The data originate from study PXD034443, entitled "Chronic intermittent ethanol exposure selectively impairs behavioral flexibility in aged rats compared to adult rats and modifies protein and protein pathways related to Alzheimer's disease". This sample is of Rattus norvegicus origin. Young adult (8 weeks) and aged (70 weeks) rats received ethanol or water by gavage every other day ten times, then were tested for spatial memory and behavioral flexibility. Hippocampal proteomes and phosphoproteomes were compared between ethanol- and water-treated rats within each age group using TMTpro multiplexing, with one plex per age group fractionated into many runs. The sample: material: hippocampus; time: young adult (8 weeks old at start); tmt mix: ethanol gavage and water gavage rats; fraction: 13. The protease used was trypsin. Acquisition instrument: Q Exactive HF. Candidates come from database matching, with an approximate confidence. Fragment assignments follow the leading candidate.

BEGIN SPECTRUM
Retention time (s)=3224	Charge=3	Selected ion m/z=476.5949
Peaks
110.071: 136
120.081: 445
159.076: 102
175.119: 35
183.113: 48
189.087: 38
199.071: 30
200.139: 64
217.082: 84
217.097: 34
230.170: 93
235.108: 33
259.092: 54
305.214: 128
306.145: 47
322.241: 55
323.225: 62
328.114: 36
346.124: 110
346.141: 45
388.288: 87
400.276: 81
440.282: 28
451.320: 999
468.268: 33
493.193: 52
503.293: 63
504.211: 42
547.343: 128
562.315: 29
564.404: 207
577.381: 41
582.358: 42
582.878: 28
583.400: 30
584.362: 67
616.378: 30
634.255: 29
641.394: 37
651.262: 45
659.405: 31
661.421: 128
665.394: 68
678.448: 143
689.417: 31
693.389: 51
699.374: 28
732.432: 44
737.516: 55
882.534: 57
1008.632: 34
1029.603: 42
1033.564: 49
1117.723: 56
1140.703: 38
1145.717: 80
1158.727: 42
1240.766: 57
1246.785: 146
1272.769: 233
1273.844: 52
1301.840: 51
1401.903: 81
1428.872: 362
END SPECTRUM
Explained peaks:
451.320: y1 +K[TMTpro]
564.404: y2 +I
678.448: y3 +N
159.076: b2 +SA
306.145: b3 +F
651.262: b6 +SEE
661.421: y3-NH3
504.211: b5-H2O
328.114: int. SEE-H2O
346.124: int. SEE
493.193: int. FSEE
120.081: immonium F
305.214: tag ion
Proposed peptide: SAFSEEVNIK[TMTpro] - confident
Molecular formula: C57[13C]7H103N13[15N]2O21
Theoretical neutral mass: 1426.7628 Da
Error: +0.0 ppm
Backbone bonds with an ion: 6 of 9
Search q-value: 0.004
Order taken from the database: S1-A2, S4-E6